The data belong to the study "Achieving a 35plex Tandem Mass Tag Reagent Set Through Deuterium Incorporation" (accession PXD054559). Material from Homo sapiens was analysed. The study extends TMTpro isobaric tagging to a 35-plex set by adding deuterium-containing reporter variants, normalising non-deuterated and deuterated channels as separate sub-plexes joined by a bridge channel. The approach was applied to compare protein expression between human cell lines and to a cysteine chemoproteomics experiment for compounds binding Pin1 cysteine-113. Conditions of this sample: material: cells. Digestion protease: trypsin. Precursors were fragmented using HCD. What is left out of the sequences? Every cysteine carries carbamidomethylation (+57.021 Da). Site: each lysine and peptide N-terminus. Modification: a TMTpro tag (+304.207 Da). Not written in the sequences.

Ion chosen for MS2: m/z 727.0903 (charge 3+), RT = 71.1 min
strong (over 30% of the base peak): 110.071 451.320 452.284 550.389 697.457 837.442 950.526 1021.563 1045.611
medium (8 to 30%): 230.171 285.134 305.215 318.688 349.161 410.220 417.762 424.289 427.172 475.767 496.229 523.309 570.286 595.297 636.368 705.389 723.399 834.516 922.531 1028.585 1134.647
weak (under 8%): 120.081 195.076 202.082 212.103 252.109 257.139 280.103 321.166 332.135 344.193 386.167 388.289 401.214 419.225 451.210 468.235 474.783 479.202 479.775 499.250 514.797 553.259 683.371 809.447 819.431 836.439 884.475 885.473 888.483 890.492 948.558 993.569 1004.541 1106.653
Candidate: FPSSNLAIPNHFVK
Certainty: very high, 99%
Molecular formula: C90[13C]14H161N21[15N]4O25
Precursor mass error: +2.0 ppm
Protein match: DNA polymerase epsilon subunit 2 (POLE2, P56282)
Taxon: Homo sapiens
Neutral mass: 2178.249 Da
Ions assigned:
H immonium	110.07
F immonium	120.08
internal-SN	202.08
internal-PN	212.10
internal-NH	252.11
internal-HF-CO	257.14
internal-HF	285.13
whole tag	305.22
internal-PNH	349.16
internal-PSSN	386.17
y4^2	417.76
a1	424.29
y1	451.32
b1	452.28
y5^2	474.78
internal-PNHF	496.23
internal-PSSNL	499.25
y6-NH3^2	514.80
y6^2	523.31
y2	550.39
internal-PSSNLA	570.29
internal-PNHFV	595.30
b3	636.37
y3	697.46
b4-H2O	705.39
b4	723.40
a5	809.45
b5-H2O	819.43
y4	834.52
b5	837.44
a6	922.53
y5	948.56
b6	950.53
a7	993.57
b7-NH3	1004.54
b7	1021.56
y6-NH3	1028.59
y6	1045.61
a8	1106.65
b8	1134.65